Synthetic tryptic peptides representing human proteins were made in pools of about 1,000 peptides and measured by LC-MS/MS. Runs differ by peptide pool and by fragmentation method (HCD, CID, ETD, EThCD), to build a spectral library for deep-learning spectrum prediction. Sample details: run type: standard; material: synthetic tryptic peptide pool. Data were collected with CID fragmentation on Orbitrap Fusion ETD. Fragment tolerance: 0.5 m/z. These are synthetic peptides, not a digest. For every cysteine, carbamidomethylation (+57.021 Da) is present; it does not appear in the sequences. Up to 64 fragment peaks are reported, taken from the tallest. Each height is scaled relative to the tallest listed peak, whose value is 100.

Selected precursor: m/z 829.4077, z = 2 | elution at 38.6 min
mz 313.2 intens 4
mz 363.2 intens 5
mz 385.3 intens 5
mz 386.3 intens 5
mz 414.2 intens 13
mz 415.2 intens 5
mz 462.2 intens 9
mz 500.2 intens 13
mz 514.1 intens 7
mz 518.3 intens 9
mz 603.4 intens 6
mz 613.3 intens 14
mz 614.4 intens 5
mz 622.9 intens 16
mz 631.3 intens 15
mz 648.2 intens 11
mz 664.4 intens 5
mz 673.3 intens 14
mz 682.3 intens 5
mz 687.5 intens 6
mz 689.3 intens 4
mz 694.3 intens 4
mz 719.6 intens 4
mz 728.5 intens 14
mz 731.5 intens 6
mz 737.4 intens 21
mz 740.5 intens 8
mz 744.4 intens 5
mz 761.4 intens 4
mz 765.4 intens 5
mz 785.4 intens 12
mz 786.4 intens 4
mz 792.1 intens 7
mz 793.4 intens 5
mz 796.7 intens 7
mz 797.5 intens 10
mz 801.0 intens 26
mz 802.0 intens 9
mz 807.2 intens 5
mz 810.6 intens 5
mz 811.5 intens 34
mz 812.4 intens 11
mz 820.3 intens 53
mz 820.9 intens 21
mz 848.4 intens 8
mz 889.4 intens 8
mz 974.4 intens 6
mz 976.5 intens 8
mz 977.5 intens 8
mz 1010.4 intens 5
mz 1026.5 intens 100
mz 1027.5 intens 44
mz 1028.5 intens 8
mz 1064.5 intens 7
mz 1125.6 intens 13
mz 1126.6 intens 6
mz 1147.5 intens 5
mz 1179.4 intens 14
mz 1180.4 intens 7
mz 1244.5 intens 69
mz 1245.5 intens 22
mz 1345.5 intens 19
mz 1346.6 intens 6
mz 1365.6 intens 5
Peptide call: AIQTPGNSSLM[Oxidation]LHLC
Certainty: 0.99
Molecular formula: C69H116N20O23S2
Calculated mass: 1656.7964 Da
Precursor mass error: +2.7 ppm
Intensity explained: 36%
Bonds covered: 8 of 14
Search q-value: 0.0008
Measured neutral mass: 1656.801 Da
Termini: one end was not made by the enzyme
Stretches of unproven order: A1-I2, G6-N7, S9-L10, M11-L14
Ions assigned:
mz 313.2 intens 4 b(3)
mz 363.2 intens 5 ?
mz 385.3 intens 5 ?
mz 386.3 intens 5 ?
mz 414.2 intens 13 b(4)
mz 415.2 intens 5 b(4) 13C
mz 462.2 intens 9 ?
mz 500.2 intens 13 ?
mz 514.1 intens 7 ?
mz 518.3 intens 9 ?
mz 603.4 intens 6 ?
mz 613.3 intens 14 ?
mz 614.4 intens 5 ?
mz 622.9 intens 16 y(11)(2+)
mz 631.3 intens 15 ?
mz 648.2 intens 11 ?
mz 664.4 intens 5 ?
mz 673.3 intens 14 y(12)(2+)
mz 682.3 intens 5 b(7)
mz 687.5 intens 6 ?
mz 689.3 intens 4 y(5)
mz 694.3 intens 4 ?
mz 719.6 intens 4 ?
mz 728.5 intens 14 y(13)-H2O(2+)
mz 731.5 intens 6 ?
mz 737.4 intens 21 y(13)(2+)
mz 740.5 intens 8 b(14)(2+)
mz 744.4 intens 5 ?
mz 761.4 intens 4 ?
mz 765.4 intens 5 ?
mz 785.4 intens 12 ?
mz 786.4 intens 4 ?
mz 792.1 intens 7 ?
mz 793.4 intens 5 ?
mz 796.7 intens 7 ?
mz 797.5 intens 10 ?
mz 801.0 intens 26 ?
mz 802.0 intens 9 ?
mz 807.2 intens 5 ?
mz 810.6 intens 5 ?
mz 811.5 intens 34 ?
mz 812.4 intens 11 ?
mz 820.3 intens 53 precursor-H2O(2+)
mz 820.9 intens 21 ?
mz 848.4 intens 8 ?
mz 889.4 intens 8 y(7)
mz 974.4 intens 6 ?
mz 976.5 intens 8 y(8)
mz 977.5 intens 8 ?
mz 1010.4 intens 5 ?
mz 1026.5 intens 100 ?
mz 1027.5 intens 44 ?
mz 1028.5 intens 8 ?
mz 1064.5 intens 7 ?
mz 1125.6 intens 13 ?
mz 1126.6 intens 6 ?
mz 1147.5 intens 5 y(10)
mz 1179.4 intens 14 ?
mz 1180.4 intens 7 ?
mz 1244.5 intens 69 y(11)
mz 1245.5 intens 22 y(11) 13C
mz 1345.5 intens 19 y(12)
mz 1346.6 intens 6 y(12) 13C
mz 1365.6 intens 5 ?